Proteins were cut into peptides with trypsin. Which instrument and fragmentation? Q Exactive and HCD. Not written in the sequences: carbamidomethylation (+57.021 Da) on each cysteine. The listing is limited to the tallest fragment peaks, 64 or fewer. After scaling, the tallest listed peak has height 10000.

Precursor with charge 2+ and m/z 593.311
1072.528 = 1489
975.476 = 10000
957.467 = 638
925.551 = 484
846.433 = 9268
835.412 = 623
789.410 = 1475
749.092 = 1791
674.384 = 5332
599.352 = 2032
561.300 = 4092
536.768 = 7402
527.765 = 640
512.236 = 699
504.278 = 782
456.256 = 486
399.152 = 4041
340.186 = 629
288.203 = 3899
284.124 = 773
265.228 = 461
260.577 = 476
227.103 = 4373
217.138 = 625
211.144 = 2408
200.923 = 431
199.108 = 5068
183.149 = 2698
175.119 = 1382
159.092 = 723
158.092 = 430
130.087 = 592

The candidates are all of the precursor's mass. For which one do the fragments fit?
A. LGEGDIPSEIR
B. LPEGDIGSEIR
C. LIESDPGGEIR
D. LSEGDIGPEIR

B fits best. A count of matched b and y ions gives 5 for A, 13 for B, 4 for C and 4 for D.

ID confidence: almost certain, 99%
Assignments: 158.092 y1-NH3 | 175.119 y1 | 183.149 a2 | 199.108 internal PE-CO | 211.144 b2 | 227.103 internal PE | 284.124 internal PEG | 288.203 y2 | 340.186 b3 | 399.152 internal PEGD | 504.278 y4 | 512.236 b5 | 527.765 y10-H2O(2+) | 536.768 y10(2+) | 561.300 y5 | 674.384 y6 | 789.410 y7 | 846.433 y8 | 957.467 y9-H2O | 975.476 y9 | 1072.528 y10